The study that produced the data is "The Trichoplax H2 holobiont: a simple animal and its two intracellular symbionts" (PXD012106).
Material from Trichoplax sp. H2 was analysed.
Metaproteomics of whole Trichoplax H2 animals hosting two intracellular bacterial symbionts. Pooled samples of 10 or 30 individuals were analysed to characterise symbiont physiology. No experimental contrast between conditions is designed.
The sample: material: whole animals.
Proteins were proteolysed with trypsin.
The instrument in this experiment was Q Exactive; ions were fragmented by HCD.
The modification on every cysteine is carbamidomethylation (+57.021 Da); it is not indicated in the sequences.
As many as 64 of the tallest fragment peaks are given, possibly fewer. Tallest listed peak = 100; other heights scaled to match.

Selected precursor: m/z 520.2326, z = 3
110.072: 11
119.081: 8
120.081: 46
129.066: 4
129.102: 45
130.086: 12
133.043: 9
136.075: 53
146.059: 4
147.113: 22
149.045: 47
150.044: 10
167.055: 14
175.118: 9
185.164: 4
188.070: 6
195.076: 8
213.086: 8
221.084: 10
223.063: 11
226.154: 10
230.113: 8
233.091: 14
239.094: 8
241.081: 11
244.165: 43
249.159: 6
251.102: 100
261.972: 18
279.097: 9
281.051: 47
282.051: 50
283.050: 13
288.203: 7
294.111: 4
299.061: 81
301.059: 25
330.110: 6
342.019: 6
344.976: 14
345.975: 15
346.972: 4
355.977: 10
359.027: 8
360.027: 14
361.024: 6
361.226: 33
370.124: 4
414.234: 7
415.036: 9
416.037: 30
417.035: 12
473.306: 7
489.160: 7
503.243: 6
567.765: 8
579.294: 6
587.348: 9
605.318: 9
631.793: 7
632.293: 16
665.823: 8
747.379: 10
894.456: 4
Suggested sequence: DYQEEFCNTKPK
Match confidence: almost certain
PTMs: only the fixed ones
Calculated monoisotopic mass: 1557.6770 Da
From protein: Thioredoxin domain-containing protein (TRIADDRAFT_60230, B3S7N1)
Location: 14-25
Neutral mass: 1557.676 Da
Peaks accounted for: {"147.113": "y1", "244.165": "y2", "473.306": "y4", "587.348": "y5", "747.379": "y6", "894.456": "y7", "279.097": "b2", "129.102": "y1-H2O", "130.086": "y1-NH3", "226.154": "y2-H2O", "503.243": "y8-H2O++", "567.765": "y9-H2O++", "631.793": "y10-H2O++", "632.293": "y10-NH3++", "251.102": "a2", "120.081": "imm F", "133.043": "imm C(cam)", "136.075": "imm Y"}